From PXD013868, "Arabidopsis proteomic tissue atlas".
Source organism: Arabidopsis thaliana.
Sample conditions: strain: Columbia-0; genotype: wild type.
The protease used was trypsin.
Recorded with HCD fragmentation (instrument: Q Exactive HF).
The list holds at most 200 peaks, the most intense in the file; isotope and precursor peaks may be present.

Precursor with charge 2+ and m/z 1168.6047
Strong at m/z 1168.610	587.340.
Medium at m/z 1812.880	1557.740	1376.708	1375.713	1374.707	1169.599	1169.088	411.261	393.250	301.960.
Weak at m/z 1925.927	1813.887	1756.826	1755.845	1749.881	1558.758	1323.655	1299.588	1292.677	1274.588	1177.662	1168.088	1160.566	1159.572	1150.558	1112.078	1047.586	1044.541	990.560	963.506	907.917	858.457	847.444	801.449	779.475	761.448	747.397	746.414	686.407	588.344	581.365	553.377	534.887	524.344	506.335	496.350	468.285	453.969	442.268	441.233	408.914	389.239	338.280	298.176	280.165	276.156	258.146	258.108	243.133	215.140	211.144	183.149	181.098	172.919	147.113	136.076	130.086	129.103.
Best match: IPLSLGPTPSVDDWGDVPTLEK
Match confidence: highly likely, 95%
Could also be: nothing close
Elemental formula: C106H166N24O35 | Calculated mass: 2335.1947 Da | Precursor mass error: +0.0 ppm | Share of listed intensity explained: 63% | Bonds covered: 16 of 21 | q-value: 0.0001 | Stretches of unproven order: L3-S4, P7-T8, P9-V11, P18-T19
Interpreted peaks:
y(1)-H2O: 129.103
y(1)-NH3: 130.086
y(1): 147.113
a(2): 183.149
b(2): 211.144
int TL: 215.140
int LE: 243.133
y(2)-H2O: 258.146
y(2): 276.156
int PLS-H2O: 280.165
int PLS: 298.176
y(3): 389.239
b(4)-H2O: 393.250
b(4): 411.261
int PTLE: 441.233
int PLSLG: 468.285
a(5): 496.350
b(5)-H2O: 506.335
b(5): 524.344
b(6): 581.365
y(5): 587.340
y(5) isotope: 588.344
y(6): 686.407
b(8)-H2O: 761.448
b(8): 779.475
y(7): 801.449
y(8): 858.457
y(9): 1044.541
y(21)++: 1112.078
y(10): 1159.572
y(10) isotope: 1160.566
parent++: 1168.610
b(12): 1177.662
y(11): 1274.588
b(13): 1292.677
y(14): 1557.740
b(17): 1749.881
y(16): 1755.845
y(17): 1812.880
y(17) isotope: 1813.887
y(18): 1925.927